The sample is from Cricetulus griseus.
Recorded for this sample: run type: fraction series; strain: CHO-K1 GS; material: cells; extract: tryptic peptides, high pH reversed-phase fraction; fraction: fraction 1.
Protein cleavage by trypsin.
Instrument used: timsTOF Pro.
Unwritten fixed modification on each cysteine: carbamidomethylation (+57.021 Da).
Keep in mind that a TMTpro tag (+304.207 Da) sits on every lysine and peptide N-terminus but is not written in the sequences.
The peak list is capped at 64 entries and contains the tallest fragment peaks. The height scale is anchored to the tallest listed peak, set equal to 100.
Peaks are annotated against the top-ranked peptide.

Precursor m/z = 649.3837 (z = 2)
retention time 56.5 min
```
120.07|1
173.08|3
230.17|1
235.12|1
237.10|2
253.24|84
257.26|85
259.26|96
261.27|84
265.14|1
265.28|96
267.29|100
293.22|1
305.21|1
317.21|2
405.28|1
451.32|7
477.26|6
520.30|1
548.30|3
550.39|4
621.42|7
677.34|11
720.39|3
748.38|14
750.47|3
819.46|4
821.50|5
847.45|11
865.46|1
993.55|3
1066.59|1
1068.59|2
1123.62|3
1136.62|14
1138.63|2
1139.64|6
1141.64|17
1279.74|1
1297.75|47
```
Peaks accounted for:
451.32 → y1 +K
550.39 → y2 +V
621.42 → y3 +A
750.47 → y4 +E
821.50 → y5 +A
477.26 → b2 +GD
548.30 → b3 +A
677.34 → b4 +E
748.38 → b5 +A
847.45 → b6 +V
520.30 → a3
720.39 → a5
819.46 → a6
1297.75 → precursor
305.21 → tag ion
Proposed peptide: GDAEAVK
ID confidence: high
Modifications: only the fixed ones
Formula: C44[13C]14H98N10[15N]4O18
Cleavages seen: 5 of 6
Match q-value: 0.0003
Source protein: Legumain (Lgmn, G3I1H5)
Location: 124-130
Species: Cricetulus griseus
Measured neutral mass: 1296.753 Da
Order not shown by the fragments: G1-D2